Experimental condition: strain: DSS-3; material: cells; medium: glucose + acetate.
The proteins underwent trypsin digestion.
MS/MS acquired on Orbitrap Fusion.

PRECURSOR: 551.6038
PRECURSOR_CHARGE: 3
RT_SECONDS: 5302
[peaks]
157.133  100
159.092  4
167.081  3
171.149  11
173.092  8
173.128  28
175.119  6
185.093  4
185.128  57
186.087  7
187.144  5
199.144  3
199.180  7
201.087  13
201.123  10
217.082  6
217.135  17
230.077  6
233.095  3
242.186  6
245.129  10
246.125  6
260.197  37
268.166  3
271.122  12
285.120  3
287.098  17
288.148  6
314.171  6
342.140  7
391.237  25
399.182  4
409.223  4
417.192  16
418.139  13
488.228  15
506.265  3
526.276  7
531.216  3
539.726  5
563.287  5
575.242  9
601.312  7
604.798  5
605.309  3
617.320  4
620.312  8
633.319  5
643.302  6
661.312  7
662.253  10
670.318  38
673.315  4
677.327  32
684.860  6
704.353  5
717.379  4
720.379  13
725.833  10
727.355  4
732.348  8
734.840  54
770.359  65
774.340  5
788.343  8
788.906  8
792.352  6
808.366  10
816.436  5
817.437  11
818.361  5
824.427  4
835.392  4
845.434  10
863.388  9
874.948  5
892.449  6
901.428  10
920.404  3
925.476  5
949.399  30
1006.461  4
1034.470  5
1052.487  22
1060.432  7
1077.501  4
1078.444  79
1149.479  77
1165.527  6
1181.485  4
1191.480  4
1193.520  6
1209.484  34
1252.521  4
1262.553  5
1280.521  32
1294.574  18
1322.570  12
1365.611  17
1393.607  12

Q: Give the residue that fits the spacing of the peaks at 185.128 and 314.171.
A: The step is 129.043; glutamate (E) has residue mass 129.043 and matches it.

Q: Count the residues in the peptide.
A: A total of 15 residues.

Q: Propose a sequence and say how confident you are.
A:
1) LAEMRPFMGGGDMIK (near certain, 99%)

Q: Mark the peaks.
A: 260.197 = y2, 391.237 = y3, 506.265 = y4, 563.287 = y5, 620.312 = y6, 677.327 = y7, 808.366 = y8, 1052.487 = y10, 604.798 = y11^2, 670.318 = y12^2, 734.840 = y13^2, 770.359 = y14^2, 185.128 = b2, 314.171 = b3, 601.312 = b5, 845.434 = b7, 1262.553 = b12, 1393.607 = b13, 242.186 = y2-18, 1034.470 = y10-18, 661.312 = y12-18^2, 725.833 = y13-18^2, 157.133 = a2, 817.437 = a7, 1365.611 = a13, 230.077 = int GGD, 287.098 = int GGGD, 399.182 = int EMR-18, 417.192 = int EMR, 488.228 = int AEMR

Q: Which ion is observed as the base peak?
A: m/z 157.133 represents a2, namely the first 2 residues (LA), charge 1+, minus CO.

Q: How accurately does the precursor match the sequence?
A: The calculated m/z is 551.6034, so the error is +0.7 ppm.

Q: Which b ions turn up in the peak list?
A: b2, b3, b5, b7, b12 and b13.

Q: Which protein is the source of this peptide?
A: Cysteine desulfurase (sufS, Q5LRV9, Ruegeria pomeroyi), residues 242 to 256.